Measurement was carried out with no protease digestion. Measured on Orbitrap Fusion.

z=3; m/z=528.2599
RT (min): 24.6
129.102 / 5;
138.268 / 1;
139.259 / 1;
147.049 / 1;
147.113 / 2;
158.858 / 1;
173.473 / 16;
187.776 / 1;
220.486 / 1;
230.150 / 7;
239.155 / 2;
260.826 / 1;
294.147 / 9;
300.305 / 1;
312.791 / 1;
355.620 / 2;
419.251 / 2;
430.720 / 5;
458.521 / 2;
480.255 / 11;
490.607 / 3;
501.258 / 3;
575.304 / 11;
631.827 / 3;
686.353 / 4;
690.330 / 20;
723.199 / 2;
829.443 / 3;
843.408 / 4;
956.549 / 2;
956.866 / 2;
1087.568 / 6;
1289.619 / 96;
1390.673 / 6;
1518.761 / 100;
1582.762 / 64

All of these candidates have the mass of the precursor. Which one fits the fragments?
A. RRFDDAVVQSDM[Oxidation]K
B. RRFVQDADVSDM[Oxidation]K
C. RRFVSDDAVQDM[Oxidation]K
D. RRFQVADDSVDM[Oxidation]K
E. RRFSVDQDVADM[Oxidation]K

Option A. The number of matched b and y ions is 8 for A, 4 for B, 3 for C, 3 for D and 3 for E.

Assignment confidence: 99%
Ion assignments: 1289.619 b11 | 1582.762 p | 690.330 b5 | 575.304 b4 | 480.255 b8++ | 294.147 y2 | 230.150 y2-CH4SO | 1087.568 b9 | 430.720 b7++ | 129.102 y1-H2O | 843.408 b7-NH3 | 829.443 y8-CH4SO | 147.113 y1